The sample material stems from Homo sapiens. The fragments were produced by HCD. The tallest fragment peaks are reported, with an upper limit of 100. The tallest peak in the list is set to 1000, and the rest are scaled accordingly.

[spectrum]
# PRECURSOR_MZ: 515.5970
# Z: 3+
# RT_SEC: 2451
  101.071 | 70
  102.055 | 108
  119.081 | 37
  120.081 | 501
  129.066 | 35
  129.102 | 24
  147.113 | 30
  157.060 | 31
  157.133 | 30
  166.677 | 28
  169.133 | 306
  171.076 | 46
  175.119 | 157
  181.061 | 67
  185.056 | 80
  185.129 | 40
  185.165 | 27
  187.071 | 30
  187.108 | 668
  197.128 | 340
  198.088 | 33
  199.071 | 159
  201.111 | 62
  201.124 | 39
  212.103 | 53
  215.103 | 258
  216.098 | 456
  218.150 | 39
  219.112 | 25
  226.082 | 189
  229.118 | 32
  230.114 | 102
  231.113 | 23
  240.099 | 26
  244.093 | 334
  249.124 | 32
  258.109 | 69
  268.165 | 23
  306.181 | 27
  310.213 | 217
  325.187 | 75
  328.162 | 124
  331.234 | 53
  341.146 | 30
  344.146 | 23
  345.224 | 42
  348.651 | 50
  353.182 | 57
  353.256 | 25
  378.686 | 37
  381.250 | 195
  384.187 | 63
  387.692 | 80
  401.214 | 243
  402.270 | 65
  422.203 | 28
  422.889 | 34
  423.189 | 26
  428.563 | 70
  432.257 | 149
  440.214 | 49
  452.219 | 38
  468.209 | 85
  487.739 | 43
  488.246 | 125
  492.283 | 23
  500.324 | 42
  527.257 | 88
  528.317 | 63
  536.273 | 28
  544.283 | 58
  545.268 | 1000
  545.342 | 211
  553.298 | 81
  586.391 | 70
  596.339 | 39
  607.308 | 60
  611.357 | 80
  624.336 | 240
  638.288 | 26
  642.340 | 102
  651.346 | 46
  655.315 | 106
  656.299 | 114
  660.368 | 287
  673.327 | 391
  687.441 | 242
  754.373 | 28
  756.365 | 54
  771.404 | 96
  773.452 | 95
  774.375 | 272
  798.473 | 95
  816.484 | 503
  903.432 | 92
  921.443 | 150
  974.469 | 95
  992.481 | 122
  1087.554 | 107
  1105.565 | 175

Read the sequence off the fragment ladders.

The precursor ion at m/z 515.5970 carries charge 3+, so its neutral mass is 1543.769 Da.

y ladder from the C-terminus, baseline water + proton = 19.018:
y1 175.119: +156.101 = R
y3 401.214: +226.095 = maybe E + P; order not shown
y4 488.246: +87.032 = S
y5 545.268: +57.022 = G
y6 673.327: +128.059 = Q
y7 774.375: +101.048 = T
y8 921.443: +147.068 = F
y9 992.481: +71.038 = A
y10 1105.565: +113.084 = L/I
Taking the last y ion from MH+ leaves 439.21 = a gap (residues unknown)

b ladder, starting at 1.007 for a proton, read from the N-terminus:
b2 244.093: +243.086 = maybe D + Q, or E + N, or G + W; order not shown
b3 341.146: +97.053 = P
b4 440.214: +99.068 = V
b5 553.298: +113.084 = L/I
b6 624.336: +71.038 = A
b7 771.404: +147.068 = F

Sequence with mass gaps: {243.086}PVLAFTQGS{226.095}R. I and L are not distinguished.

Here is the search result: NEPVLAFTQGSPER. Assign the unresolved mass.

Gap 243.086 -> NE (243.086)
Gap 226.095 -> PE (226.095)
Total: 1543.763 Da calculated, 1543.769 Da from the precursor.

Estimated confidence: secure, 99%
Labelled peaks:
101.07,imm. Q
102.06,imm. E
120.08,imm. F
157.13,internal LA-CO
169.13,internal PV-CO
175.12,y1
185.13,internal LA
197.13,internal PV
201.11,y3^2+
212.10,internal TQ-H2O
216.10,a2
219.11,internal AF
226.08,b2-H2O
230.11,internal TQ
231.11,internal FT-H2O
244.09,b2
249.12,internal FT
310.21,internal PVL
328.16,y6-H2O^2+
341.15,b3
378.69,y7-H2O^2+
381.25,internal PVLA
384.19,y3-NH3
387.69,y7^2+
401.21,y3
422.20,b4-H2O
423.19,b4-NH3
440.21,b4
452.22,y8-H2O^2+
487.74,y9-H2O^2+
488.25,y4
527.26,y5-H2O
528.32,internal PVLAF
536.27,b5-NH3
544.28,y10-H2O^2+
545.27,y5
553.30,b5
596.34,a6
607.31,b6-NH3
624.34,b6
642.34,y12-H2O^2+
651.35,y12^2+
655.32,y6-H2O
656.30,y6-NH3
673.33,y6
754.37,b7-NH3
756.37,y7-H2O
771.40,b7
774.38,y7
903.43,y8-H2O
921.44,y8
974.47,y9-H2O
992.48,y9
1087.55,y10-H2O
1105.57,y10